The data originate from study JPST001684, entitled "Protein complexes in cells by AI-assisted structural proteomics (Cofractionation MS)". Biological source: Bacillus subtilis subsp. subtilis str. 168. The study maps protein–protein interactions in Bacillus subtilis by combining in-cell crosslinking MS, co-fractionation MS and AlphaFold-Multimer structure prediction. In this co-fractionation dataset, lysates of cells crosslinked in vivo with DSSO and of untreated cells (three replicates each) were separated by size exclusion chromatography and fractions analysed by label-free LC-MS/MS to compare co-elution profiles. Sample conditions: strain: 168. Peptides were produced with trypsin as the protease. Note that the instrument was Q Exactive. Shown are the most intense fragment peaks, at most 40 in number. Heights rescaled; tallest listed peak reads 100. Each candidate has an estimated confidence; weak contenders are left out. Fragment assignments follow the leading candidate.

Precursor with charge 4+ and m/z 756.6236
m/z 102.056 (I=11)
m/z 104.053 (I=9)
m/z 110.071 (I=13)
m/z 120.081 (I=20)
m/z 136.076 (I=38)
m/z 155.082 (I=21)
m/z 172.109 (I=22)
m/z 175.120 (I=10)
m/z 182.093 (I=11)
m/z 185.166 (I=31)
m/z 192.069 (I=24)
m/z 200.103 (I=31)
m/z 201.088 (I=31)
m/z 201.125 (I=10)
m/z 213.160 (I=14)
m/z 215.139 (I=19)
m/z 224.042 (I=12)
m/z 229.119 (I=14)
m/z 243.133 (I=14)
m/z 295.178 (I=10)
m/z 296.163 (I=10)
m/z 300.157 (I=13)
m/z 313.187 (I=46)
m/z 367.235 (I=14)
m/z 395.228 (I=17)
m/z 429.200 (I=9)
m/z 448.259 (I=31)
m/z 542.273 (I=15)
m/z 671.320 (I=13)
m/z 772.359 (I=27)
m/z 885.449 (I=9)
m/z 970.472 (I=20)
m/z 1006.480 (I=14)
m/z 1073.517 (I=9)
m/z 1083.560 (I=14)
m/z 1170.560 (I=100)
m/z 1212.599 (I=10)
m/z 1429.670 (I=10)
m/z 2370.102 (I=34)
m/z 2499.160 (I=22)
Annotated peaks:
175.120	y1 +R
542.273	y4 +HE(+14.02)S
671.320	y5 +E
772.359	y6 +T
885.449	y7 +L
1073.517	y9 +GM
1170.560	y10 +P
1429.670	y13 +GMA
1006.480	y18++
2370.102	y22
2499.160	y23 +E
200.103	b2 +QA
313.187	b3 +L
182.093	b2-H2O
295.178	b3-H2O
296.163	b3-NH3
395.228	b4-NH3
172.109	a2
155.082	PG internal
185.166	LV-CO internal
213.160	LV internal
215.139	LT internal
243.133	IE internal
300.157	IEG internal
102.056	imm E
104.053	imm M
110.071	imm H
120.081	imm F
Top hit: QALVIEGSDVLANHFGMAPGMLTEHE(+14.02)SR - less likely, 35%
Precursor neutral mass: 3022.465 Da